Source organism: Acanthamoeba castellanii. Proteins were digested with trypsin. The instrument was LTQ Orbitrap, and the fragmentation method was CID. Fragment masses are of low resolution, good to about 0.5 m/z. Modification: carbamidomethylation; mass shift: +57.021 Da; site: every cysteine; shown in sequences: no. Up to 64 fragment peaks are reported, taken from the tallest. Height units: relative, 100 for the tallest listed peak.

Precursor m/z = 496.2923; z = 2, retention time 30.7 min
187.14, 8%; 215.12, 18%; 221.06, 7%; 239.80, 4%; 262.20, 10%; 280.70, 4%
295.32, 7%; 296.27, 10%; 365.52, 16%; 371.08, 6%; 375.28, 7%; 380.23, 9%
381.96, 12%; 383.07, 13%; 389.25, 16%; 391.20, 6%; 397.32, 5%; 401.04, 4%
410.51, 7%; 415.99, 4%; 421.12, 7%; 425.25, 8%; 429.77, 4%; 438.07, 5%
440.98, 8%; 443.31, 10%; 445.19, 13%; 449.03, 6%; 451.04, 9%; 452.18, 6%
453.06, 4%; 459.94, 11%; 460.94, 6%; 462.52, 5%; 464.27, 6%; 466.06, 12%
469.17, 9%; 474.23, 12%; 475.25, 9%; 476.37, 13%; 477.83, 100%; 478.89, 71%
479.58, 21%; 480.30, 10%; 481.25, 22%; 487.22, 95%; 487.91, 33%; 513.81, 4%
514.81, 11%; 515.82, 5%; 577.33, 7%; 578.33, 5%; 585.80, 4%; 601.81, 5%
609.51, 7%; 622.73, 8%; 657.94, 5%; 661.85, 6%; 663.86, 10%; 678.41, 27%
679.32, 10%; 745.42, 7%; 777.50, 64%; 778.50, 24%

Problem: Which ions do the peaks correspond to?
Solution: 262.20 is y2 +SR; 375.28 is y3 +L; 476.37 is y4 +T; 577.33 is y5 +T; 678.41 is y6 +T; 777.50 is y7 +V; 389.25 is y7^2; 215.12 is b2 +LT; 296.27 is b3-H2O; 397.32 is b4-H2O; 187.14 is a2; 487.22 is prec-H2O^2; 679.32 is y6+i; 778.50 is y7+i

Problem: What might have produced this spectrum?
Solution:
1. LTVTTTLSR (high)

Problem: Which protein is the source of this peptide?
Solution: Protein kinase domain containing protein (ACA1_265480, L8H3N0), residues 552 to 560.

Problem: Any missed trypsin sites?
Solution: It has none.

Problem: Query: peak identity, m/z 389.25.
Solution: The signal at m/z 389.25 is annotated y7^2: the last 7 residues (VTTTLSR), charge 2+.

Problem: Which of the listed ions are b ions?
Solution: b2.